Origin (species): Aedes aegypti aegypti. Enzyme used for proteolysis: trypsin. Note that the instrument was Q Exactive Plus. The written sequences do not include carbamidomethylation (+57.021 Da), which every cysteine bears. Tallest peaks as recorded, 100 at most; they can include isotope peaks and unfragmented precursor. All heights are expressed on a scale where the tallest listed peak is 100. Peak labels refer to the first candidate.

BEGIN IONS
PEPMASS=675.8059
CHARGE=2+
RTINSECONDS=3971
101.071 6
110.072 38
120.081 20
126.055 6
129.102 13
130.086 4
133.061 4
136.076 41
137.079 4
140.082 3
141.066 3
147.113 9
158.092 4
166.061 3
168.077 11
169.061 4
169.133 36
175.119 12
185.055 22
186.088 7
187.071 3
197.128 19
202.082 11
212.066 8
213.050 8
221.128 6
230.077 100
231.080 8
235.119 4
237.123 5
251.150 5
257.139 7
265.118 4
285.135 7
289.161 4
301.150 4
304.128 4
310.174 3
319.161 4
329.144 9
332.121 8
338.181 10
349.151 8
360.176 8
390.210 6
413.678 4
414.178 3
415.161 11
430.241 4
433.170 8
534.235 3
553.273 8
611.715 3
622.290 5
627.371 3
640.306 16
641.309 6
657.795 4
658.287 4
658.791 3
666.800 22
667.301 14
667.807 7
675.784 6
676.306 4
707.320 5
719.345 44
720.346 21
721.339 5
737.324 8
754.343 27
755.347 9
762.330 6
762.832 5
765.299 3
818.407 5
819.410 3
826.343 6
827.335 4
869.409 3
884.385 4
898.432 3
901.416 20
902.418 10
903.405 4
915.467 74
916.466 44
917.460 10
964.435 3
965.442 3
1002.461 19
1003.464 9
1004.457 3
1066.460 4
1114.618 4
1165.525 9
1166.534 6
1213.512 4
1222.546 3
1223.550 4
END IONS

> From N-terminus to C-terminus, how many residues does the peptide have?
It has 11 residues.

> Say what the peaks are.
y1 +R 175.12; y2 +N 289.16; y3 +T 390.21; y4 +Y 553.27; y5 +S 640.31; y6 +N 754.34; y7 +F 901.42; y8 +T 1002.46; y9 +Y 1165.53; y10 +G 1222.55; b2 +QG 186.09; b3 +Y 349.15; y5-18 622.29; y6-17 737.32; y7-17 884.39; b2-18 168.08; b2-17 169.06; b3-17 332.12; b4-17 433.17; a1 101.07; a2 158.09; parent-18^2 666.80; imm F 120.08; imm Y 136.08; imm Y iso1 137.08; y5 iso1 641.31; parent-18^2 iso1 667.30; parent-18^2 iso2 667.81; y6 iso1 755.35; y7 iso1 902.42; y8 iso1 1003.46; y9 iso1 1166.53; y10 iso1 1223.55

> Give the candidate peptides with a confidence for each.
QGYTFNSYTNR, 0.99